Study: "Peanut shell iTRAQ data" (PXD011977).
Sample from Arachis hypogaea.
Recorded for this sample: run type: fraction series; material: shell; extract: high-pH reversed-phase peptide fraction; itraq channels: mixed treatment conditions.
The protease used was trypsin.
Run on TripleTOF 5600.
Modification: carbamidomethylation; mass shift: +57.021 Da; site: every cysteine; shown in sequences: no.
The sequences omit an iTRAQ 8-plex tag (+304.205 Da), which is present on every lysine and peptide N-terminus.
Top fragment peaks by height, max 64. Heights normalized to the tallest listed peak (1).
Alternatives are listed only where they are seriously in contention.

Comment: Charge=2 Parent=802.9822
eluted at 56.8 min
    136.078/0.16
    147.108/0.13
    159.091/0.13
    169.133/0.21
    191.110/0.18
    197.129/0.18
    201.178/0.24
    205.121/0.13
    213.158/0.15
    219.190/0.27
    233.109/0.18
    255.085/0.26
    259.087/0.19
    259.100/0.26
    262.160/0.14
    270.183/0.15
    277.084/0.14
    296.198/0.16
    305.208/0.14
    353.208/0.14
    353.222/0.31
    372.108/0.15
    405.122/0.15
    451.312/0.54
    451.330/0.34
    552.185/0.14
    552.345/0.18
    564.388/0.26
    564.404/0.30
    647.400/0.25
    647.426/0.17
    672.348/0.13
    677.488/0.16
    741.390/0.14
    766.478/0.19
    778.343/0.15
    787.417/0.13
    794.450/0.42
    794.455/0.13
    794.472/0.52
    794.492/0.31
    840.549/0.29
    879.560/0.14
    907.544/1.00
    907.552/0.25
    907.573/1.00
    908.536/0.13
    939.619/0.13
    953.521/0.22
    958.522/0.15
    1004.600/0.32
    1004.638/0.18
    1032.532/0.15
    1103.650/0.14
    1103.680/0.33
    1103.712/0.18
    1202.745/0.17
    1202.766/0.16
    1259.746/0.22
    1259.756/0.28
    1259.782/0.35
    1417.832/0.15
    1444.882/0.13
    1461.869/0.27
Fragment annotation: y2 (233.109), b3 (647.400), a4 (766.478), b4 (794.472), a5 (879.560), b5 (907.552), b6 (1004.600), b7 (1103.680), b8 (1202.745), b9 (1259.756)
Best candidate: QTIFLPVVGLVD - 0.98
Mods: only the fixed ones
Intensity explained: 18%
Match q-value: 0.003
Measured neutral mass: 1603.950 Da
Peptide ends: one end was not made by the enzyme